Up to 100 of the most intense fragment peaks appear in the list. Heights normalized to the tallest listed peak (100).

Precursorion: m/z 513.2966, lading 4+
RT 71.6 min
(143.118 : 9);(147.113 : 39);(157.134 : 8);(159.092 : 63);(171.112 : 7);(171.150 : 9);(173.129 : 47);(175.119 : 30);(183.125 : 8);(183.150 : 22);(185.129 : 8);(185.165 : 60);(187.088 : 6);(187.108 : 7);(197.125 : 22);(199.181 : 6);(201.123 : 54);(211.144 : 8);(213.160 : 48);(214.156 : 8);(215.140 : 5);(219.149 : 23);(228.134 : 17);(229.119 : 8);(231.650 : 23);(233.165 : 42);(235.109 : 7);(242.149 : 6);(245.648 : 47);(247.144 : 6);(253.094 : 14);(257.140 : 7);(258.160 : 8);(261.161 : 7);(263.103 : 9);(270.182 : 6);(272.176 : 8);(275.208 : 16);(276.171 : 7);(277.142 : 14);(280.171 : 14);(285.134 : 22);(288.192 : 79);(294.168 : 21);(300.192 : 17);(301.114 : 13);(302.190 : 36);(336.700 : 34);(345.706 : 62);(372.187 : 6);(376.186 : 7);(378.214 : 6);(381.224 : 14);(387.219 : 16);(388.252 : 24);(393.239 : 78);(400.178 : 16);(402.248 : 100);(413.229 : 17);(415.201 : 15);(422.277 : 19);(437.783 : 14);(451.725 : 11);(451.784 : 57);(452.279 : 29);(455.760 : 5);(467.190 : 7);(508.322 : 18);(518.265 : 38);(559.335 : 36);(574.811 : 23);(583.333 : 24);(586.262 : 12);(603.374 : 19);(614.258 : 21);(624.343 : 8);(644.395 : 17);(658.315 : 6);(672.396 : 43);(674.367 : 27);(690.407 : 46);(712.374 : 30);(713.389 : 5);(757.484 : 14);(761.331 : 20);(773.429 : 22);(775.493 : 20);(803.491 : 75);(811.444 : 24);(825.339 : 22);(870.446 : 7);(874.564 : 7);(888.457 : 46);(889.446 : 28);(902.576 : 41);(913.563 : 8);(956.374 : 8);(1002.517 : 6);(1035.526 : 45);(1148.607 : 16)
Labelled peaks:
mz,ion
147.113,y1 +K
275.208,y2 +K
422.277,y3 +F
559.335,y4 +H
280.171,y4^2
674.367,y5 +D
773.429,y6 +V
387.219,y6^2
888.457,y7 +D
1035.526,y8 +F
518.265,y8^2
1148.607,y9 +L
574.811,y9^2
624.343,y10^2 +V
294.168,b2 +HR
393.239,b3 +V
245.648,b4^2 +P
603.374,b5 +L
302.190,b5^2
690.407,b6 +S
345.706,b6^2
803.491,b7 +L
402.248,b7^2
451.784,b8^2 +V
508.322,b9^2 +L
378.214,y6-H2O^2
870.446,y7-H2O
277.142,b2-NH3
672.396,b6-H2O
336.700,b6-H2O^2
775.493,a7
173.129,int LS-CO
183.150,int PL-CO
185.165,int LV-CO
201.123,int LS
211.144,int PL
213.160,int LV
233.165,int LF-CO
235.109,int FD-CO
253.094,int DH
257.140,int HF-CO
261.161,int LF
263.103,int FD
276.171,int FK
285.134,int HF
300.192,int SLV
376.186,int LFD
413.229,int HFK
467.190,int DVDH
Candidate sequences: {"HRVPLSLVLFDVDHFKK": "high, 99%"}
Chemical formula: C97H152N26O23; Theoretical neutral mass: 2049.1524 Da; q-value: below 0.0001; Neutral mass: 2049.157 Da; Order not fixed by the main ion series: H1-R2

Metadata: The sample was sourced from Myxococcus xanthus DK 1622. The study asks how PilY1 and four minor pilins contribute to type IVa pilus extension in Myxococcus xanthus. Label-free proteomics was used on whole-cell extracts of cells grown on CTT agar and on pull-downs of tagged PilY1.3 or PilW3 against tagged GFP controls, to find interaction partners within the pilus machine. Sample details: strain: DK1622 derivative. The sample was digested using trypsin. Mass spectrometer used: Q Exactive.